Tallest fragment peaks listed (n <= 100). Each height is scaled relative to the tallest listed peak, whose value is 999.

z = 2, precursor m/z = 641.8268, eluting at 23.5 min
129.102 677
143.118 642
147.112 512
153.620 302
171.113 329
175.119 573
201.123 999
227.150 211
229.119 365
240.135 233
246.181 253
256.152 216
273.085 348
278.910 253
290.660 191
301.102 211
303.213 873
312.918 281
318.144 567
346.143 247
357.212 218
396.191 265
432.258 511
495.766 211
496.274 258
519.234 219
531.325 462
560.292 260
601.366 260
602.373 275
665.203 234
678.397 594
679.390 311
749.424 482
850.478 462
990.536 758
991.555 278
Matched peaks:
| m/z | ion |
|---|---|
| 175.12 | y1 |
| 303.21 | y2 |
| 432.26 | y3 |
| 531.33 | y4 |
| 678.40 | y5 |
| 749.42 | y6 |
| 850.48 | y7 |
| 229.12 | b2 |
| 990.54 | y9-CH4SO |
| 201.12 | a2 |
| 357.21 | VEK internal |
Top candidate: VEGM(ox)TAFVEKR (confidence 0.99)
Elemental formula: C55H91N15O18S
Precursor error: +0.3 ppm
Share of listed intensity explained: 44%
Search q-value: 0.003
Neutral mass: 1281.639 Da

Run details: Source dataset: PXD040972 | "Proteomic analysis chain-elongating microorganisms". A chain-elongating enrichment culture dominated by Clostridium kluyveri was grown in batch bioreactors with ethanol as the only substrate (or with added acetate or butyrate) to test whether the catabolic stoichiometry shifts, for example to direct ethanol-to-hexanoate conversion. Whole-cell shotgun proteomics compared biomass from the inoculum with samples taken at the start of later metabolic phases of the ethanol-only batch, each injected in technical replicate. Recorded for this sample: organism: Clostridium kluyveri-dominated enrichment culture; material: cell pellet; medium: mineral medium. The protein sample was treated with trypsin for digestion. Acquisition details: instrument Q Exactive, fragmentation HCD.